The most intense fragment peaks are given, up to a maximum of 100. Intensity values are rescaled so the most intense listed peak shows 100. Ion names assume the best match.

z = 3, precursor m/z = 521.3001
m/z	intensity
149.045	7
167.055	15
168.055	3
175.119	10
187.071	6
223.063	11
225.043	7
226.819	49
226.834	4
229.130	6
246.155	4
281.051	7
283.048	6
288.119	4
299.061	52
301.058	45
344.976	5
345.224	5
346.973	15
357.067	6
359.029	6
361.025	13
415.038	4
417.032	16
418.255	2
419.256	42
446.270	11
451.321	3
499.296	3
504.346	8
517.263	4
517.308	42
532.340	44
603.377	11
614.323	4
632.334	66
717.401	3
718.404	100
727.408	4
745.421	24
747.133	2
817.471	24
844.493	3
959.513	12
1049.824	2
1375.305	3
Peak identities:
ion	m/z
y1	175.119
internal AD	187.071
y2-NH3	229.130
y2	246.155
internal DAT	288.119
y3	345.224
b1	419.256
y4	446.270
y5-H2O	499.296
a2	504.346
y5	517.308
b2	532.340
b3	603.377
y6-H2O	614.323
y6	632.334
b4	718.404
y7-H2O	727.408
y7	745.421
b5	817.471
y8	844.493
y9	959.513
Likeliest peptide: [TMTpro]-NIADVLDATVAR
Conf.: almost certain
PTMs: a TMTpro tag on the N-terminus; Molecular formula: C61[13C]7H117N17[15N]2O22; Observed mass: 1560.878 Da

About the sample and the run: The proteins underwent trypsin digestion. The experiment used Orbitrap Fusion Lumos as its mass spectrometer.